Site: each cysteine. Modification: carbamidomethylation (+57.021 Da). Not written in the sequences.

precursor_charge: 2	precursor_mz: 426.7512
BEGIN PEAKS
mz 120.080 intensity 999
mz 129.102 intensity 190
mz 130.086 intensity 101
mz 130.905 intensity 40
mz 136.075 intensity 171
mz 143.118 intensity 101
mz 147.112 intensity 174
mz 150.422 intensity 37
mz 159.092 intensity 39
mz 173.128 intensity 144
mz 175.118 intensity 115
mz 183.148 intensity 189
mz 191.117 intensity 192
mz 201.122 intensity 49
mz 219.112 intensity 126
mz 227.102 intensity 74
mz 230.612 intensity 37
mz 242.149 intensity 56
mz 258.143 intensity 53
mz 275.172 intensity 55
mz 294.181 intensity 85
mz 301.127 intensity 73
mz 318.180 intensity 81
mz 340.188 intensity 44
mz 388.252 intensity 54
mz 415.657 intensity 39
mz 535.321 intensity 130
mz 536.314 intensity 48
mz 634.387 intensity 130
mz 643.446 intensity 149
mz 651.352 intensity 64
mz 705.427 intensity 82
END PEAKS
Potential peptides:
1) FAVFLQK (99%)
Calculated monoisotopic mass: 851.4905 Da
Error: -3.1 ppm
Bond coverage: 6 of 6
From protein: TOG domain-containing protein (gcn-1, B3CJ34)
Protein positions: 256-262
Species: Caenorhabditis elegans
Measured neutral mass: 851.488 Da
Order taken from the database: none
Peak annotations: 120.080 (immonium F) | 129.102 (y(1)-H2O) | 130.086 (y(1)-NH3) | 147.112 (y(1)) | 191.117 (a(2)) | 219.112 (b(2)) | 242.149 (internal LQ) | 258.143 (y(2)-NH3) | 275.172 (y(2)) | 318.180 (b(3)) | 388.252 (y(3)) | 535.321 (y(4)) | 634.387 (y(5)) | 705.427 (y(6))

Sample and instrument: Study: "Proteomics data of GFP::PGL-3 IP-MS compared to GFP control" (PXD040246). The sample was taken from Caenorhabditis elegans. Conditions of this sample: material: embryos; treatment: heat stress (26 °C); extract: GFP-Trap immunoprecipitation. Digestion: trypsin. Instrument: Orbitrap Exploris 480 (fragmentation by HCD).